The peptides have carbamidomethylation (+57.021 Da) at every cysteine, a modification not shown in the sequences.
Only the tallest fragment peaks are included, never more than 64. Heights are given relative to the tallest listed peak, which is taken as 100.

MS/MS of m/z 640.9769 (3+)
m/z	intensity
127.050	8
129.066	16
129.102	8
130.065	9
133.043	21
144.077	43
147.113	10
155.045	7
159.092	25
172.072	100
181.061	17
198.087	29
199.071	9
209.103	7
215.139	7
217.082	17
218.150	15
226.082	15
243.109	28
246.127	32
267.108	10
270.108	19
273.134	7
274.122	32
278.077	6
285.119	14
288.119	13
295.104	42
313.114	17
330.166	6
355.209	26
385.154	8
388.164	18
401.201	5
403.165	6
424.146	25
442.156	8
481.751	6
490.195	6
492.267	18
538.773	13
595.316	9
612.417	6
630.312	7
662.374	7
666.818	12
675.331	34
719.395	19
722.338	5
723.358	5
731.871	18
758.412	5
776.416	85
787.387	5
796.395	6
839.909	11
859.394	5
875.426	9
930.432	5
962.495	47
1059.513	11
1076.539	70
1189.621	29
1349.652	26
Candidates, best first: {"(carb)-QASEICINWGGGLHHAK": "likely"}
Measured neutral mass: 1919.909 Da
Peak labels:
129.102: y1-H2O
133.043: imm. C(cam)
144.077: a1
147.113: y1
159.092: imm. W
172.072: b1
199.071: int SE-H2O
209.103: int HA
217.082: int SE
218.150: y2
226.082: b2-NH3
243.109: b2
246.127: int IC-CO
270.108: int ASE-H2O
274.122: int IC
288.119: int ASE
313.114: b3-NH3
330.166: int SEI
355.209: y3
385.154: int EIC-H2O
388.164: int CIN
401.201: int ASEI
403.165: int EIC
442.156: b4-NH3
481.751: y9++
490.195: int SEIC
492.267: y4
538.773: y10++
595.316: y11++
662.374: y6
666.818: y12-NH3++
675.331: y12++
719.395: y7
723.358: y13-NH3++
731.871: y13++
776.416: y8
787.387: y14-H2O++
796.395: y14++
839.909: y15++
875.426: y16++
962.495: y9
1059.513: y10-NH3
1076.539: y10
1189.621: y11
1349.652: y12

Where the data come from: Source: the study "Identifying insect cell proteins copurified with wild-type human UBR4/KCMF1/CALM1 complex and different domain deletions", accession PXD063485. Material from Trichoplusia ni was analysed. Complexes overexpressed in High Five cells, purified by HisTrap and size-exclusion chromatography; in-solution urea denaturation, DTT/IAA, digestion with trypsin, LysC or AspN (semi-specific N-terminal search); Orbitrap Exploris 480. Experimental condition: strain: High Five cells; material: purified recombinant human UBR4/KCMF1/CALM1 complex with copurified insect proteins; extract: HisTrap affinity and size-exclusion purification. Protein cleavage by trypsin. Fragmentation was carried out by HCD, with Orbitrap Exploris 480 as the instrument.